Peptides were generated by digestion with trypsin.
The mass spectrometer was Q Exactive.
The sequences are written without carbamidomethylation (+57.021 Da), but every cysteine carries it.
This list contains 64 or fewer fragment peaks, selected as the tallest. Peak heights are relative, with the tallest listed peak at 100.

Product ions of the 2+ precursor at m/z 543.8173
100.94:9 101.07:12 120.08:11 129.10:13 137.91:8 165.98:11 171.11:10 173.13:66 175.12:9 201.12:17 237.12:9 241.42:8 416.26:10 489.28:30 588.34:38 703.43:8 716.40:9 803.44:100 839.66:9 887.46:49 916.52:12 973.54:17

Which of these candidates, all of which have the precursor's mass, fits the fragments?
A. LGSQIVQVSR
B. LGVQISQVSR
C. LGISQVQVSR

C: LGISQVQVSR.

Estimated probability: 0.99
Fragment assignments: 101.07: immonium Q, 171.11: b2, 173.13: internal IS-CO, 175.12: y1, 201.12: internal IS, 489.28: y4, 588.34: y5, 716.40: y6, 803.44: y7, 916.52: y8, 973.54: y9